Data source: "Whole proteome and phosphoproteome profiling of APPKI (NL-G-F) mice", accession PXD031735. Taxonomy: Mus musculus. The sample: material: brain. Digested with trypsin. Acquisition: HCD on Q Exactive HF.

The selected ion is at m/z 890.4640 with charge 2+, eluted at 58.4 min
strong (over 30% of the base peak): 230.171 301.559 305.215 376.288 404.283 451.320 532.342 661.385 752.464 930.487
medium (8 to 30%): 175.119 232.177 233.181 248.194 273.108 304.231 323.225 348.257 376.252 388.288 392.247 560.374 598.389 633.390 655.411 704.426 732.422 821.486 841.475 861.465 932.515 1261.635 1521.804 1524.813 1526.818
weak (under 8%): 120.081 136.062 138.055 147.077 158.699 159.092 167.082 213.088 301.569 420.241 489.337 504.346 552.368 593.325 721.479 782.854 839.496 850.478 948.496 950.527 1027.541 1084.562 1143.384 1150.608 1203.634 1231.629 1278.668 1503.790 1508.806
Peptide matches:
- (+304.21)-VQEAES(+79.97)PGFK(+304.21) [99%]
Elemental formula: C64[13C]14H125N14[15N]4O26P; Error: +1.9 ppm; Order not fixed by the main ion series: none
Labelled peaks: {"451.320": "y1", "598.389": "y2", "655.411": "y3", "752.464": "y4", "404.283": "b1", "532.342": "b2", "661.385": "b3", "732.422": "b4", "861.465": "b5", "821.486": "y5-H3PO4", "950.527": "y6-H3PO4", "1150.608": "y8-H3PO4", "1278.668": "y9-H3PO4", "930.487": "b6-H3PO4", "1027.541": "b7-H3PO4", "1084.562": "b8-H3PO4", "1231.629": "b9-H3PO4", "376.288": "a1", "504.346": "a2", "633.390": "a3", "704.426": "a4", "841.475": "precursor-H3PO4++", "120.081": "imm F", "305.215": "cleaved tag"}